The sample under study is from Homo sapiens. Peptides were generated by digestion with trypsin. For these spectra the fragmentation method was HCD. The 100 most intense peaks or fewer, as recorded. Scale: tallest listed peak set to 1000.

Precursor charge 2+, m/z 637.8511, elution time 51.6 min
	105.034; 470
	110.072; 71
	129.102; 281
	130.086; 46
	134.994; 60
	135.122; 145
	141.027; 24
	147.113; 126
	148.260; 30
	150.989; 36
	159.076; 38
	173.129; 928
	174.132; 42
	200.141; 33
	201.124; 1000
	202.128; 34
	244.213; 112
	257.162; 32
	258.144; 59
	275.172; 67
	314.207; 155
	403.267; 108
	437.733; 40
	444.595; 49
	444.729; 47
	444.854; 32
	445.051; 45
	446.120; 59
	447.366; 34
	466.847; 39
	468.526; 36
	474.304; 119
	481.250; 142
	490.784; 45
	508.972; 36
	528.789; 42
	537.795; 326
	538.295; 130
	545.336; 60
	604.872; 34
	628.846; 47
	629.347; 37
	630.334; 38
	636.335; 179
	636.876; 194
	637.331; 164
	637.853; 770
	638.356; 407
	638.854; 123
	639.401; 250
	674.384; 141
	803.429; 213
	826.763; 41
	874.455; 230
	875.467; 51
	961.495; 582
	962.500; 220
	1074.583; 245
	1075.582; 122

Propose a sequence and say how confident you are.
SLLSAEEAAKQK [0.99]

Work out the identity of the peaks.
147.113 -> y1+, 275.172 -> y2+, 403.267 -> y3+, 474.304 -> y4+, 545.336 -> y5+, 674.384 -> y6+, 803.429 -> y7+, 874.455 -> y8+, 437.733 -> y8++, 961.495 -> y9+, 481.250 -> y9++, 1074.583 -> y10+, 537.795 -> y10++, 201.124 -> b2+, 314.207 -> b3+, 129.102 -> y1-H2O+, 130.086 -> y1-NH3+, 257.162 -> y2-H2O+, 258.144 -> y2-NH3+, 528.789 -> y10-H2O++, 173.129 -> a2+, 628.846 -> p-H2O++, 637.853 -> p++, 159.076 -> internal SA, 200.141 -> internal AK, 174.132 -> a2+ 13C, 202.128 -> b2+ 13C, 538.295 -> y10++ 13C, 629.347 -> p-H2O++ 13C, 638.356 -> p++ 13C, 638.854 -> p++ 13C2, 962.500 -> y9+ 13C, 1075.582 -> y10+ 13C

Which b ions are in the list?
b2 and b3.

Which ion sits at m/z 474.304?
The peak at m/z 474.304 comes from y4+, that is, the last 4 residues (AKQK), charge 1+.

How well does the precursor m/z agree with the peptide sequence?
Calculation gives m/z 637.8512, hence an error of -0.1 ppm.

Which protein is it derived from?
Staphylococcal nuclease domain-containing protein 1 (SND1, Q7KZF4), residues 642 to 653.